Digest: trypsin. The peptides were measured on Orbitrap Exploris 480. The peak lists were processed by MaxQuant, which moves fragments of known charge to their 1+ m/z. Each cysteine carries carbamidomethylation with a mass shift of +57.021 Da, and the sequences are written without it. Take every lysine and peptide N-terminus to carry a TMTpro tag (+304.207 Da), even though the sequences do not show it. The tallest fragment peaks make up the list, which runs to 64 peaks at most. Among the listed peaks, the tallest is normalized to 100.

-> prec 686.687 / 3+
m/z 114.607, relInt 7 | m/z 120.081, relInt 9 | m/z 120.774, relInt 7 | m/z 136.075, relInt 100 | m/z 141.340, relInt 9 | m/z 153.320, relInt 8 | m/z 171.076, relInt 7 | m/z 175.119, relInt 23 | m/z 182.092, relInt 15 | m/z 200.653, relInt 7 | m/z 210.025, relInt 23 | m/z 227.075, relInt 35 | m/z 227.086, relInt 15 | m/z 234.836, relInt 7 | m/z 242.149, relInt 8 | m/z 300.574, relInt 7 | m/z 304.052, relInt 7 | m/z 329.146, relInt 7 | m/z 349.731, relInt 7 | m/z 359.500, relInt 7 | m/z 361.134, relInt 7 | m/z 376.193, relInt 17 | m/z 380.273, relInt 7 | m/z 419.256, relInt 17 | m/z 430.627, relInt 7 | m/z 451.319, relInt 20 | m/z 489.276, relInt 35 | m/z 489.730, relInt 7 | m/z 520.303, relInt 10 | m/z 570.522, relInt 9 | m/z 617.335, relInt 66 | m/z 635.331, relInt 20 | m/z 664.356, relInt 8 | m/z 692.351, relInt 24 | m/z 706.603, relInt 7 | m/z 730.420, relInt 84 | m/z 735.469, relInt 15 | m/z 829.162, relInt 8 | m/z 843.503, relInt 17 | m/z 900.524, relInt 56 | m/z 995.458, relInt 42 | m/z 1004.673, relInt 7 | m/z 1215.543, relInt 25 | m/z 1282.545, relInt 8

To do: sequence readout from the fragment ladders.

Charge 3+ and m/z 686.687 put the neutral mass of the precursor at 2057.039 Da.

The y ions, taken from the C-terminus, build up from water plus a proton (19.018):
y1 175.119: +156.101 = R
y3 376.193: +201.074 = a gap that fits N + S (order open)
y4 489.276: +113.083 = L/I
y5 617.335: +128.059 = Q
y6 730.420: +113.085 = L/I
y7 843.503: +113.083 = L/I
y8 900.524: +57.021 = G
Step from the last y ion to MH+: 1157.52 = unidentified residues

The b ions, taken from the N-terminus, build up from a proton (1.007):
b1 419.256: +418.249 = N with the terminal +304.21
b2 520.303: +101.047 = T
b3 635.331: +115.028 = D
b4 692.351: +57.020 = G
b(n) 995.458: +303.107 = unidentified residues
b(n) 1215.543: +220.085 = a gap that fits G + Y (order open)

Across the two ladders, b 995.458 to the complement of y 900.524: 163.07 = Y

Combined: NTDG<gap 303.107>YGLLQL<gap 201.074>R. These steps give only the mass of each gap. L stands for leucine or isoleucine, which have the same mass.

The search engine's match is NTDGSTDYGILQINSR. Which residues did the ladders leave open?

303.107 Da is STD, whose residues add up to 303.107.
201.074 Da is NS, whose residues add up to 201.075.
The peptide's calculated mass is 2057.035 Da.

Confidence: almost certain
Fragment annotation:
136.075 → Imm-Y
175.119 → y1
242.149 → LQ internal
361.134 → TDGS internal
376.193 → y3
419.256 → b1
489.276 → y4
520.303 → b2
617.335 → y5
635.331 → b3
664.356 → a4
692.351 → b4
730.420 → y6
843.503 → y7
900.524 → y8
995.458 → b7
1215.543 → b9